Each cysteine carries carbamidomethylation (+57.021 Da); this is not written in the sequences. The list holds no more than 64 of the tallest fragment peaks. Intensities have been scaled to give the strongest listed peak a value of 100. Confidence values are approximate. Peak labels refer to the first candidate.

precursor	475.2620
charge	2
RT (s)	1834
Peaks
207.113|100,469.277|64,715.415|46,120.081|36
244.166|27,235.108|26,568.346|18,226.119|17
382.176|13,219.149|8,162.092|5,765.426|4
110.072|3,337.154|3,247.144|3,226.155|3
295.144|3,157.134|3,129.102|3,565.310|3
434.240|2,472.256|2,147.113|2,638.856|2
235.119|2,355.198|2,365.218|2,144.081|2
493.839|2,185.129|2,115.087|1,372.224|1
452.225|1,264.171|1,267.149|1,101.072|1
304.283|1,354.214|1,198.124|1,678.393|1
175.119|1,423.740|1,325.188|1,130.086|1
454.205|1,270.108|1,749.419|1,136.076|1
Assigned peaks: y1 +K (147.113), y2 +P (244.166), y3 +Q (372.224), y4 +P (469.277), y5 +V (568.346), y6 +F (715.415), b2 +SF (235.108), b3 +F (382.176), y1-18 (129.102), y1-17 (130.086), y2-18 (226.155), y3-18 (354.214), y3-17 (355.198), a2 (207.113), internal PQ-28 (198.124), internal FV-28 (219.149), internal PQ (226.119), internal FV (247.144), internal FF-28 (267.149), internal FF (295.144), internal VPQ (325.188), internal FVPQ (472.256), imm. Q (101.072), imm. F (120.081)
ID: SFFVPQPK
Certainty: 99%
Mods: none | Formula: C47H68N10O11 | Backbone bonds with an ion: 6 of 7 | Measured neutral mass: 948.509 Da | Order taken from the database: S1-F2

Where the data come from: Source species: Homo sapiens. Protease: trypsin. Fragmentation was carried out by HCD.